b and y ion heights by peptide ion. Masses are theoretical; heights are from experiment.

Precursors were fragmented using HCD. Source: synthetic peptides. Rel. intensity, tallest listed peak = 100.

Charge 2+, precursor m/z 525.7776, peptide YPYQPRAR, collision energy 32
175.119 -> I=21 <y1+>,
246.156 -> I=4 <y2+>,
250.159 -> I=3 <y4++>,
261.123 -> I=21 <b2+>,
314.188 -> I=5 <y5++>,
395.720 -> I=9 <y6++>,
402.257 -> I=2 <y3+>,
424.187 -> I=3 <b3+>,
444.246 -> I=100 <y7++>,
499.310 -> I=19 <y4+>,
552.245 -> I=6 <b4+>,
627.369 -> I=8 <y5+>,
790.432 -> I=19 <y6+>,
805.399 -> I=3 <b6+>,
876.436 -> I=7 <b7+>,
887.485 -> I=6 <y7+>

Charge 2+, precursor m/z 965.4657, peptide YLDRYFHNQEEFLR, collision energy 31
175.119 -> I=99 <y1+>,
277.155 -> I=17 <b2+>,
288.203 -> I=13 <y2+>,
435.271 -> I=38 <y3+>,
498.240 -> I=8 <b7++>,
536.762 -> I=16 <y8++>,
548.283 -> I=33 <b4+>,
555.262 -> I=15 <b8++>,
564.314 -> I=30 <y4+>,
610.296 -> I=9 <y9++>,
619.291 -> I=18 <b9++>,
683.812 -> I=32 <b10++>,
693.357 -> I=9 <y5+>,
748.334 -> I=46 <b11++>,
769.879 -> I=100 <y11++>,
821.415 -> I=16 <y6+>,
821.868 -> I=18 <b12++>,
858.414 -> I=17 <b6+>,
935.458 -> I=57 <y7+>

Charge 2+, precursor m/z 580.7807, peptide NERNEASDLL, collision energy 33
132.102 -> I=8 <y1+>,
244.093 -> I=3 <b2+>,
245.186 -> I=9 <y2+>,
322.143 -> I=5 <b5++>,
357.662 -> I=7 <b6++>,
400.194 -> I=2 <b3+>,
401.178 -> I=2 <b7++>,
458.691 -> I=13 <b8++>,
514.237 -> I=2 <b4+>,
518.282 -> I=1 <y5+>,
643.279 -> I=11 <b5+>,
714.317 -> I=10 <b6+>,
801.349 -> I=6 <b7+>,
916.375 -> I=100 <b8+>,
1029.460 -> I=13 <b9+>

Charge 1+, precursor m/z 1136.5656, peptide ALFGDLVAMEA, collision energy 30
185.128 -> I=18 <b2+>,
332.197 -> I=19 <b3+>,
350.138 -> I=9 <y3+>,
389.218 -> I=10 <b4+>,
504.245 -> I=100 <b5+>,
617.329 -> I=74 <b6+>,
716.398 -> I=42 <b7+>,
787.435 -> I=39 <b8+>,
805.376 -> I=12 <y8+>,
918.475 -> I=10 <b9+>

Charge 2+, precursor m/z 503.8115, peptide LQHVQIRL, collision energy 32
132.102 -> I=3 <y1+>,
242.150 -> I=16 <b2+>,
288.203 -> I=8 <y2+>,
379.209 -> I=21 <b3+>,
383.240 -> I=93 <y6++>,
401.287 -> I=9 <y3+>,
438.264 -> I=26 <b7++>,
447.269 -> I=13 <y7++>,
478.277 -> I=5 <b4+>,
529.346 -> I=46 <y4+>,
628.414 -> I=61 <y5+>,
765.473 -> I=100 <y6+>,
893.532 -> I=6 <y7+>

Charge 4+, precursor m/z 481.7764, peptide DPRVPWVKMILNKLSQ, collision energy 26
147.076 -> I=33 <y1+>,
234.108 -> I=13 <y2+>,
234.632 -> I=2 <b4++>,
283.158 -> I=9 <b5++>,
295.169 -> I=3 <y5++>,
347.193 -> I=7 <y3+>,
351.711 -> I=3 <y6++>,
369.188 -> I=17 <b3+>,
370.536 -> I=3 <b9+++>,
376.198 -> I=19 <b6++>,
468.257 -> I=62 <b4+>,
473.773 -> I=3 <y8++>,
475.287 -> I=23 <y4+>,
486.283 -> I=28 <y12+++>,
489.780 -> I=6 <b8++>,
537.821 -> I=16 <y9++>,
555.300 -> I=53 <b9++>,
564.332 -> I=8 <b14+++>,
565.309 -> I=15 <b5+>,
571.340 -> I=12 <y14+++>,
587.355 -> I=39 <y10++>,
589.330 -> I=100 <y5+>,
593.343 -> I=15 <b15+++>,
603.690 -> I=7 <y15+++>,
611.842 -> I=97 <b10++>,
668.384 -> I=12 <b11++>,
680.394 -> I=28 <y11++>,
702.414 -> I=15 <y6+>,
728.921 -> I=16 <y12++>,
751.389 -> I=9 <b6+>,
850.457 -> I=20 <b7+>,
946.539 -> I=6 <y8+>